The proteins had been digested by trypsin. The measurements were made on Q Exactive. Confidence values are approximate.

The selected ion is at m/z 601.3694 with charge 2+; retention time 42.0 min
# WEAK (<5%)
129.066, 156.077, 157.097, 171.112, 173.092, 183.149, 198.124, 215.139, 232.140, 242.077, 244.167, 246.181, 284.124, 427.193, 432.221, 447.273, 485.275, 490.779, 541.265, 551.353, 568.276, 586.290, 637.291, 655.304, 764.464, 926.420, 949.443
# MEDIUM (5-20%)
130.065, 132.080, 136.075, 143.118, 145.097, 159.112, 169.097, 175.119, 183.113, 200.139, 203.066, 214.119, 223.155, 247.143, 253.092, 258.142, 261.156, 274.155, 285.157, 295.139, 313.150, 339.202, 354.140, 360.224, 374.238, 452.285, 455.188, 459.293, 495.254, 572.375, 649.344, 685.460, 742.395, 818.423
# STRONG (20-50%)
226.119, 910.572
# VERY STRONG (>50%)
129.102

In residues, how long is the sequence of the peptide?
10 residues.

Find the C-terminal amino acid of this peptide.
Residue: lysine (K).

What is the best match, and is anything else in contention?
1. KYPQLLVNVK, confident, 99%

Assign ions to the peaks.
y1-H2O (129.102); y8 (910.572); immonium Y (136.075); y6 (685.460); y5 (572.375); y4 (459.293); y3 (360.224); b2-H2O (274.155); y2 (246.181); y8-NH3++ (447.273)

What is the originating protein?
Phosphoglucosamine mutase (glmM, A0A0B6APV2), residues 368 to 377.

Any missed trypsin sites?
The peptide has 1, after K1.